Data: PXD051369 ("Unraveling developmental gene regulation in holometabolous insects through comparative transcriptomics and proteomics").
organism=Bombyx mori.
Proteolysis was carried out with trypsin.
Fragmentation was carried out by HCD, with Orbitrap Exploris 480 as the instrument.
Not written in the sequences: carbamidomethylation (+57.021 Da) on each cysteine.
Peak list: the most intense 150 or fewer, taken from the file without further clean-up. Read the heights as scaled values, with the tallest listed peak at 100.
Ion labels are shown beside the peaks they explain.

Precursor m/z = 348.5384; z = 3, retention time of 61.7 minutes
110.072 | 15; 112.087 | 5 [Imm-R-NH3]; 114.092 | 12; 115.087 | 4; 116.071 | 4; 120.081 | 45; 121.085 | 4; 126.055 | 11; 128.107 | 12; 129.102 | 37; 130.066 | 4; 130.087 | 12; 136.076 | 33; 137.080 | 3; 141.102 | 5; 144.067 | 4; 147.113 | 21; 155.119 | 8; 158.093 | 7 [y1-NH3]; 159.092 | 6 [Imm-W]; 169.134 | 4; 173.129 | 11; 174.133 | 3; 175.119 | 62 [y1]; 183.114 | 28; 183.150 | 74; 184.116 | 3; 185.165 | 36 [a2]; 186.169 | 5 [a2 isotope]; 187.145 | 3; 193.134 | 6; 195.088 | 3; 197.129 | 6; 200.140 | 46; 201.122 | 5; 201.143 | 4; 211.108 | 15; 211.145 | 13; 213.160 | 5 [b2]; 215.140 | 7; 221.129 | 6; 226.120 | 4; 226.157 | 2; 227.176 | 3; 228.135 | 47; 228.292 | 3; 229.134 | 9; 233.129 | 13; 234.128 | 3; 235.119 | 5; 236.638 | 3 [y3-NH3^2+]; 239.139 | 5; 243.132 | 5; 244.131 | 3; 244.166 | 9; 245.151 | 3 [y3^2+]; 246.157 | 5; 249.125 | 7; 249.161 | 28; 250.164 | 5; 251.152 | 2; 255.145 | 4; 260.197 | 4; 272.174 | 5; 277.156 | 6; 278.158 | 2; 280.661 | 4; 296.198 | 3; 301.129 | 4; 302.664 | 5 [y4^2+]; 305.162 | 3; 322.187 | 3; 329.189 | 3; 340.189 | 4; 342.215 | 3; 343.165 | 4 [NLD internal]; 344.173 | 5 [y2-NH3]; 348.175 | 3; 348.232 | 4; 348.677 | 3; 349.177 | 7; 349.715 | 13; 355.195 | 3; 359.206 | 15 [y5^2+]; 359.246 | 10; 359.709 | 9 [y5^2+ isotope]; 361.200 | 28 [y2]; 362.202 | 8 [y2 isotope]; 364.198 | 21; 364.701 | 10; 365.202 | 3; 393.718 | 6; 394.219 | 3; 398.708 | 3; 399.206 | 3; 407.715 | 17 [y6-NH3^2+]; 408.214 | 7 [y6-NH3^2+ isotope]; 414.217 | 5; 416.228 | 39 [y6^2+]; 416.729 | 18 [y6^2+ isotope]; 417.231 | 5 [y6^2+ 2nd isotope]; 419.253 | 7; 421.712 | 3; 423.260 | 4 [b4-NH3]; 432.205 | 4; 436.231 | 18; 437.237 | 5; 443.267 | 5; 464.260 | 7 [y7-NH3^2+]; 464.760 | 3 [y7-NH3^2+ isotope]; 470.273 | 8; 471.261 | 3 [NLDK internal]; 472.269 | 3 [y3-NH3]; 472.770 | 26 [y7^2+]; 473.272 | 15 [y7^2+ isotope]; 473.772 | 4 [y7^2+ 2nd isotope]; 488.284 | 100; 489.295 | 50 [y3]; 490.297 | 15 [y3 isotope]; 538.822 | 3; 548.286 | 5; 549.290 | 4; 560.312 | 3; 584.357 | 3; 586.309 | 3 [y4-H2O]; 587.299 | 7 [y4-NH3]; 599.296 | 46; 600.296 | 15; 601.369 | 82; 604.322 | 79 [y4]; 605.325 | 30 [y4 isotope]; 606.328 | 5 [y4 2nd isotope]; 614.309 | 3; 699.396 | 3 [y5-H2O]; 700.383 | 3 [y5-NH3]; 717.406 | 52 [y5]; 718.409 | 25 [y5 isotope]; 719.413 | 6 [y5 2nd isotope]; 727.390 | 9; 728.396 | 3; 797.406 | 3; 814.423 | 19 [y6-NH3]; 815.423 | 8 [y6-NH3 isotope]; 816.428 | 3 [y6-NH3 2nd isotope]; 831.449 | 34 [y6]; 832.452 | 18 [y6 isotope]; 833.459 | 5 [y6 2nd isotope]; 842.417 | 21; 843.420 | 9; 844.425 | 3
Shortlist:
#1 VLNLDKWR, probability 99%
Modifications: none
Monoisotopic mass: 1042.5924 Da
Intensity explained: 39%
From protein: Hemocytin (P98092)
Residues: 1824-1831
Protein's organism: Bombyx mori
Neutral mass: 1042.593 Da
Order not shown by the fragments: none